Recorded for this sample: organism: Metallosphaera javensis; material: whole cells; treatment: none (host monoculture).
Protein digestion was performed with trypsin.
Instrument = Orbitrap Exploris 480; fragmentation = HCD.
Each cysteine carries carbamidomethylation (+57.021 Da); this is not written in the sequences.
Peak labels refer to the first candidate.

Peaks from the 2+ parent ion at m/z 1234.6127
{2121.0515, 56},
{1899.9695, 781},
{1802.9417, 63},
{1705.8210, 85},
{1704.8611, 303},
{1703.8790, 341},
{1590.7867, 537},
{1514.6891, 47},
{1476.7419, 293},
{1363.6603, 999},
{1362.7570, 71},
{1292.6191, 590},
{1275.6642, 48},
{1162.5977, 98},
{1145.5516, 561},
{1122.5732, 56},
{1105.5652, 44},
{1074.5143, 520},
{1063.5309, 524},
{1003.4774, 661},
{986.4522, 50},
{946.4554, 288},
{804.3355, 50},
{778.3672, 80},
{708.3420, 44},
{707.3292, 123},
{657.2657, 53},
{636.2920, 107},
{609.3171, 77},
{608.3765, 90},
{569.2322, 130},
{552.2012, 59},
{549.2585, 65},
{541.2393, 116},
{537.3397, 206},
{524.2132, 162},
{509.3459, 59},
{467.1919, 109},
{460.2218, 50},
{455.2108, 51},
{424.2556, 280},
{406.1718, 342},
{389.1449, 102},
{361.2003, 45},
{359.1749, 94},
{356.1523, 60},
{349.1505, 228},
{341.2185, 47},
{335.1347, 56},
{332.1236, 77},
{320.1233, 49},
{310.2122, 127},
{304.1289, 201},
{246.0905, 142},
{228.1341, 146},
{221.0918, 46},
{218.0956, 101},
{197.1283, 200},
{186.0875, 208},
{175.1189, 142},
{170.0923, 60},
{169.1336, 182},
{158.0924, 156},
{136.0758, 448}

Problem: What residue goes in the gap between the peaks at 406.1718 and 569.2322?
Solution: The distance between the peaks is 163.0604, which fits the residue mass of tyrosine (Y), 163.0633.

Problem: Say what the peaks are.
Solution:
175.1189 y1 +R
361.2003 y2 +W
549.2585 y4 +GM
636.2920 y5 +S
707.3292 y6 +A
778.3672 y7 +A
946.4554 y9 +PA
1003.4774 y10 +G
1074.5143 y11 +A
1145.5516 y12 +A
1292.6191 y13 +F
1363.6603 y14 +A
1476.7419 y15 +I
1590.7867 y16 +N
1703.8790 y17 +L
1802.9417 y18 +V
186.0875 b2 +NA
349.1505 b3 +Y
406.1718 b4 +G
569.2322 b5 +Y
1105.5652 b10
986.4522 y10-NH3
332.1236 b3-NH3
389.1449 b4-NH3
158.0924 a2
541.2393 a5
169.1336 internal PV-CO
197.1283 internal PV
221.0918 internal YG
228.1341 internal LN
310.2122 internal PVL
341.2185 internal LNI
424.2556 internal PVLN
537.3397 internal PVLNI
608.3765 internal PVLNIA
136.0758 Y immonium

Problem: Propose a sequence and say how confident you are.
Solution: NAYGYPVLNIAFAAGPAAASGMWR
Confidence: 0.99

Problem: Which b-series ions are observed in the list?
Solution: b2, b3, b4, b5 and b10.

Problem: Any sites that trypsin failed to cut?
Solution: There are none.